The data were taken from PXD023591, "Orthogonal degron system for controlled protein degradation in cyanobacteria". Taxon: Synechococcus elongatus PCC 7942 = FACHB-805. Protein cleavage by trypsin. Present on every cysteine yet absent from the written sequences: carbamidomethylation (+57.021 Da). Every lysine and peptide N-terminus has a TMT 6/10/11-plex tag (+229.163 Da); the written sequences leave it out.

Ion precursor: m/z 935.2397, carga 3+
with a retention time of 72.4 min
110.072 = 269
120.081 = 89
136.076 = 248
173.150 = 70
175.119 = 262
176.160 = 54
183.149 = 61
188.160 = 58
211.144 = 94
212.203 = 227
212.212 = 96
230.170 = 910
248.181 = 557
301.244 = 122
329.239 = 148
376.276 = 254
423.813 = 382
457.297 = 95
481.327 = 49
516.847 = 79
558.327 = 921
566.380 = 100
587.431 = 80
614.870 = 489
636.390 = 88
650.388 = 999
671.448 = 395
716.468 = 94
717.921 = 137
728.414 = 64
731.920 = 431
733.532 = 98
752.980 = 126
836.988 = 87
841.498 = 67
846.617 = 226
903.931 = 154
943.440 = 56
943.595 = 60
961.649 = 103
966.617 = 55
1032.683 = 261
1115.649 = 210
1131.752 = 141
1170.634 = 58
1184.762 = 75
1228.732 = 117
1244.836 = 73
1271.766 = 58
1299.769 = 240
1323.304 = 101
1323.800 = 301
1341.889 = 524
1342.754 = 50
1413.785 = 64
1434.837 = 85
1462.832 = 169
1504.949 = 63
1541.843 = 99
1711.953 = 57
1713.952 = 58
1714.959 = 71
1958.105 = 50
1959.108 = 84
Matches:
1. KEGGLGDLAYPLVADLKK (very high, 99%)
Modifications: only the fixed ones
Formula: C118[13C]16H223N25[15N]4O34
Calculated monoisotopic mass: 2802.7030 Da
Precursor error: -2.1 ppm
Explained intensity: 70%
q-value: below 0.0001
Precursor neutral mass: 2802.697 Da
Peak labels:
110.072 = 269 (n/a)
120.081 = 89 (n/a)
136.076 = 248 (immonium Y)
173.150 = 70 (n/a)
175.119 = 262 (n/a)
176.160 = 54 (n/a)
183.149 = 61 (internal PL-CO)
188.160 = 58 (n/a)
211.144 = 94 (internal PL)
212.203 = 227 (n/a)
212.212 = 96 (n/a)
230.170 = 910 (tag ion)
248.181 = 557 (n/a)
301.244 = 122 (n/a)
329.239 = 148 (n/a)
376.276 = 254 (y1)
423.813 = 382 (y3²⁺)
457.297 = 95 (n/a)
481.327 = 49 (y4²⁺)
516.847 = 79 (y5²⁺)
558.327 = 921 (b7²⁺)
566.380 = 100 (y6²⁺)
587.431 = 80 (b1)
614.870 = 489 (b8²⁺)
636.390 = 88 (n/a)
650.388 = 999 (b9²⁺)
671.448 = 395 (y8²⁺)
716.468 = 94 (b2)
717.921 = 137 (n/a)
728.414 = 64 (n/a)
731.920 = 431 (b10²⁺)
733.532 = 98 (y2)
752.980 = 126 (y9²⁺)
836.988 = 87 (b12²⁺)
841.498 = 67 (n/a)
846.617 = 226 (y3)
903.931 = 154 (n/a)
943.440 = 56 (n/a)
943.595 = 60 (b5)
961.649 = 103 (y4)
966.617 = 55 (n/a)
1032.683 = 261 (y5)
1115.649 = 210 (b7)
1131.752 = 141 (y6)
1170.634 = 58 (n/a)
1184.762 = 75 (n/a)
1228.732 = 117 (b8)
1244.836 = 73 (y7)
1271.766 = 58 (a9)
1299.769 = 240 (b9)
1323.304 = 101 (n/a)
1323.800 = 301 (n/a)
1341.889 = 524 (y8)
1342.754 = 50 (n/a)
1413.785 = 64 (n/a)
1434.837 = 85 (a10)
1462.832 = 169 (b10)
1504.949 = 63 (y9)
1541.843 = 99 (n/a)
1711.953 = 57 (n/a)
1713.952 = 58 (n/a)
1714.959 = 71 (n/a)
1958.105 = 50 (b15)
1959.108 = 84 (b15 13C)